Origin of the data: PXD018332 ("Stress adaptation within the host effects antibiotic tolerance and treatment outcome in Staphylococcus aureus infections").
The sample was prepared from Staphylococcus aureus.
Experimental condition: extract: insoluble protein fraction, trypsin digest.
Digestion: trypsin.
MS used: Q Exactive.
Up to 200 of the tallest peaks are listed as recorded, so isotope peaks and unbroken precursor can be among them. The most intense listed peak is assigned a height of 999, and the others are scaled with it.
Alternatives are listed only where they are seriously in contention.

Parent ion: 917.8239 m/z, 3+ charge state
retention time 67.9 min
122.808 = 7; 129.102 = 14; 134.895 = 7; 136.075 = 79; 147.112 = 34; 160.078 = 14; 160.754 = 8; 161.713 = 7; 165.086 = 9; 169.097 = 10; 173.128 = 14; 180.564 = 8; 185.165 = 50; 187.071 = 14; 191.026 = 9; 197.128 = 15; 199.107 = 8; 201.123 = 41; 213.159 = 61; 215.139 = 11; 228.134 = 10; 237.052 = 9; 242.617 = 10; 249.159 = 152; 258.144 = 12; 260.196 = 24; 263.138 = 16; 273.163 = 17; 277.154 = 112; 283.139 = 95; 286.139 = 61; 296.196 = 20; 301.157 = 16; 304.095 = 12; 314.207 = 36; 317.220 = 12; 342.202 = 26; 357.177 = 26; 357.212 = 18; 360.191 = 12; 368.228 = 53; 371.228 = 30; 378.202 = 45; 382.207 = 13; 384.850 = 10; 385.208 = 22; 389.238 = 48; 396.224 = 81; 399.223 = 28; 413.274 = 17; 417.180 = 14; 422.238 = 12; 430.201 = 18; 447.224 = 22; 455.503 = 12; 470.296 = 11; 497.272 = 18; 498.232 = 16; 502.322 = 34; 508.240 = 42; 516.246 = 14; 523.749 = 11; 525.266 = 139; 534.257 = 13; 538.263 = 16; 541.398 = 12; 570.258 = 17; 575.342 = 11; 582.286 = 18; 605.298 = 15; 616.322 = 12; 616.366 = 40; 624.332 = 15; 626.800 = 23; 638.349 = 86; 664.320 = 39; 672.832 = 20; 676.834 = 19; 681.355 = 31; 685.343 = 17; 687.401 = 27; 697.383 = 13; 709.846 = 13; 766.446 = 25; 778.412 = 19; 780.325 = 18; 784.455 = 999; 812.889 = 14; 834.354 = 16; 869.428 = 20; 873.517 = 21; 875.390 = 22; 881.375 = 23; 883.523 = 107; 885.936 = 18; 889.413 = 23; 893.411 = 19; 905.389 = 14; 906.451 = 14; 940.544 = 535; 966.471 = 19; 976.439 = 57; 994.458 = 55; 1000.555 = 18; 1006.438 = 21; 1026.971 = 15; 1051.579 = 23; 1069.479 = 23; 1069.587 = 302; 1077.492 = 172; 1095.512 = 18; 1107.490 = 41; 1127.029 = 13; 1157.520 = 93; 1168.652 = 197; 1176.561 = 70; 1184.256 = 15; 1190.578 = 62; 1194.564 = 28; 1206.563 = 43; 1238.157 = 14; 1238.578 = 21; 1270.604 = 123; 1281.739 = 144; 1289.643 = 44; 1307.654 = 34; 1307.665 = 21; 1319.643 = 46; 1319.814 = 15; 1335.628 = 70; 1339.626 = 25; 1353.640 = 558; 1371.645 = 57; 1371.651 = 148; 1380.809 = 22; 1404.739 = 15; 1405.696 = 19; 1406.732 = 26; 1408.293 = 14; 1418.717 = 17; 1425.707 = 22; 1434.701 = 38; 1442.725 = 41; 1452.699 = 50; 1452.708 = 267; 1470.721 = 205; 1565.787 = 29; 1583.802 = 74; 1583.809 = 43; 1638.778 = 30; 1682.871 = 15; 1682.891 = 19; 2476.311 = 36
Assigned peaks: 147.112 is y1 | 260.196 is y2 | 389.238 is y3 | 502.322 is y4 | 616.366 is y5 | 687.401 is y6 | 784.455 is y7 | 883.523 is y8 | 940.544 is y9 | 1069.587 is y10 | 1168.652 is y11 | 1281.739 is y12 | 1380.809 is y13 | 1238.157 is y24++ | 277.154 is b2 | 378.202 is b3 | 875.390 is b8 | 1157.520 is b11 | 1270.604 is b12 | 1371.651 is b13 | 1470.721 is b14 | 1583.809 is b15 | 1682.871 is b16 | 129.102 is y1-H2O | 371.228 is y3-H2O | 766.446 is y7-H2O | 1051.579 is y10-H2O | 360.191 is b3-H2O | 447.224 is b4-H2O | 570.258 is b11-H2O++ | 626.800 is b12-H2O++ | 1353.640 is b13-H2O | 1452.708 is b14-H2O | 1565.787 is b15-H2O | 249.159 is a2 | 1442.725 is a14 | 169.097 is internal PA | 173.128 is internal TV-CO | 185.165 is internal VI-CO | 187.071 is internal GE | 197.128 is internal VP | 201.123 is internal TV | 213.159 is internal VI | 215.139 is internal LT | 228.134 is internal NL | 283.139 is internal GPQ | 286.139 is internal VEG | 296.196 is internal LTV-H2O | 314.207 is internal LTV | 342.202 is internal IVE | 357.177 is internal NLE | 382.207 is internal VPAN | 385.208 is internal VEGV | 396.224 is internal GPQL | 399.223 is internal IVEG | 413.274 is internal TVIV | 525.266 is internal PANLE | 638.349 is internal PANLEI | 136.075 is Imm-Y
Candidates, best first: {"YLTSGESHGPQLTVIVEGVPANLEIK": 0.99}
Modifications: none | Calculated monoisotopic mass: 2750.4491 Da | Share of listed intensity explained: 71% | Backbone bonds with an ion: 18 of 25 | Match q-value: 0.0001 | Stretches of unproven order: Y1-L2, S4-H8, G9-Q11